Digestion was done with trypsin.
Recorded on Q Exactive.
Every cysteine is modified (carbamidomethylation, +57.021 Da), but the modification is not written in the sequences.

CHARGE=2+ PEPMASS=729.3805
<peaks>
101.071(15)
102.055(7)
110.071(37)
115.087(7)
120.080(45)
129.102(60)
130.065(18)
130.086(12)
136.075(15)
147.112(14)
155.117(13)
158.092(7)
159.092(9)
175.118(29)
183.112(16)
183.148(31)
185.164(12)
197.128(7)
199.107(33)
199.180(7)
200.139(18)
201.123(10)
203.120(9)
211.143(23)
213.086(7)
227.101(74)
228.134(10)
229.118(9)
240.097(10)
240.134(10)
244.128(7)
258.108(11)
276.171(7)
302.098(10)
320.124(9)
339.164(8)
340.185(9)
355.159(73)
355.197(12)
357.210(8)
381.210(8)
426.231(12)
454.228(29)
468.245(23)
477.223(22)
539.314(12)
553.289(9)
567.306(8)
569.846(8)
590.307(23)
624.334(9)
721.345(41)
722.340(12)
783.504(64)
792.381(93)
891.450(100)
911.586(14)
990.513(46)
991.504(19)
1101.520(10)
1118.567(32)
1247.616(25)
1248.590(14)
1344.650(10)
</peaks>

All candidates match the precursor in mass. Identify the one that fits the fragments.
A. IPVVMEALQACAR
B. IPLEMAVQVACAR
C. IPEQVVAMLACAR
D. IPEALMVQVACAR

The answer is C. The counts of b and y ions that match are 5 for A, 5 for B, 14 for C and 7 for D.

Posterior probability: 99%
Labelled peaks:
101.071,imm(Q)
102.055,imm(E)
158.092,y_1-NH3
175.118,y_1
183.148,a_2
211.143,b_2
340.185,b_3
355.159,int PEQ
454.228,int PEQV
468.245,b_4
477.223,y_4
539.314,a_5
567.306,b_5
590.307,y_5
624.334,int PEQVVA
721.345,y_6
792.381,y_7
891.450,y_8
990.513,y_9
1118.567,y_10
1247.616,y_11
1344.650,y_12